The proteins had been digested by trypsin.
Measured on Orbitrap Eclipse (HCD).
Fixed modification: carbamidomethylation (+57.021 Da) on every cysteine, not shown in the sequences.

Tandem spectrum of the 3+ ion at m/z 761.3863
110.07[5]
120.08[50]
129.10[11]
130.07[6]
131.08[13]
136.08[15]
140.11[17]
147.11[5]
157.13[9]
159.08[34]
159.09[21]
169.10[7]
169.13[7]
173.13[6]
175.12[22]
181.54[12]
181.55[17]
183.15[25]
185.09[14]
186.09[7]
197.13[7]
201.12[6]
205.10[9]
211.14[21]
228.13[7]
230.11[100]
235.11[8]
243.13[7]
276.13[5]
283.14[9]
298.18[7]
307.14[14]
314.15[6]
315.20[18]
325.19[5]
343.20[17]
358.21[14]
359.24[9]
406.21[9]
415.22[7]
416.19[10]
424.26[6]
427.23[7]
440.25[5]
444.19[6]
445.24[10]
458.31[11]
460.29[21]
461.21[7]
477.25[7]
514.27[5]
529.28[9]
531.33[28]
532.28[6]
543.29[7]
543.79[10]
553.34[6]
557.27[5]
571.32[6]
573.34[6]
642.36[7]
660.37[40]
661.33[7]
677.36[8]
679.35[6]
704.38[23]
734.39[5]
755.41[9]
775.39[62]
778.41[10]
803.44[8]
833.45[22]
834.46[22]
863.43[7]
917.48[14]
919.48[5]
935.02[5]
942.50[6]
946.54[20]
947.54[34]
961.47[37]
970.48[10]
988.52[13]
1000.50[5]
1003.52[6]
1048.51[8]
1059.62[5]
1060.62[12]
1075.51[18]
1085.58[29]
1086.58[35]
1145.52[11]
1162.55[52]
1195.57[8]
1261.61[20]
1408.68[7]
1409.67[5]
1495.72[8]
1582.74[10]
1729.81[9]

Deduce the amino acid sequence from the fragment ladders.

Precursor record: m/z 761.3863 | charge 3+ | neutral mass 2281.137 Da.

y ladder from the C-terminus, baseline water + proton = 19.018:
y1 175.12: +156.10 = R
y? 359.24: +184.12 = a gap that may be A + L/I (this step gives no order)
y? 460.29: +101.05 = T
y? 531.33: +71.04 = A
y? 660.37: +129.04 = E
y? 775.39: +115.02 = D
y? 961.47: +186.08 = W
y? 1075.51: +114.04 = N
y? 1162.55: +87.04 = S
y? 1261.61: +99.06 = V
y? 1408.68: +147.07 = F
y? 1495.72: +87.04 = S
y? 1582.74: +87.02 = S
y? 1729.81: +147.07 = F
Spacing between the final y ion and MH+: 552.33 = an open gap

Take a proton (1.007) as the start and read the b series from the N-terminus:
b2 159.08: +158.07 = a gap that may be A + S, or G + T (this step gives no order)
b3 230.11: +71.03 = A
b4 343.20: +113.09 = L/I
b5 440.25: +97.05 = P
b6 553.34: +113.09 = L/I

Partial sequence: {158.07}ALPLFSSFVSNWDEAT{184.12}R. L = Leu or Ile.

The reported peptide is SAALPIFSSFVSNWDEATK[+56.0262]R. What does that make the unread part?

158.07 Da is SA, whose residues add up to 158.069.
184.12 Da is K[+56.0262], whose residues add up to 184.121.
Its calculated mass is 2281.138 Da, and the precursor gives 2281.137.

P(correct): 90%
Peak annotations: [(230.11, "b3"), (775.39, "y6"), (1162.55, "y9"), (120.08, "immonium F"), (660.37, "y5"), (961.47, "y7"), (159.08, "b2"), (531.33, "y4"), (183.15, "int(LP-CO)"), (175.12, "y1"), (159.09, "immonium W"), (211.14, "int(LP)"), (460.29, "y3"), (1261.61, "y10"), (1075.51, "y8"), (315.20, "a4"), (343.20, "b4"), (358.21, "int(PIF)"), (131.08, "a2"), (1145.52, "y9-NH3"), (1582.74, "y13"), (445.24, "int(PIFS)"), (970.48, "y16^2"), (1729.81, "y14"), (359.24, "y2"), (1495.72, "y12"), (235.11, "int(FS)"), (1408.68, "y11"), (642.36, "y5-H2O"), (553.34, "b6"), (532.28, "int(PIFSS)"), (1003.52, "b10-H2O"), (325.19, "b4-H2O"), (440.25, "b5")]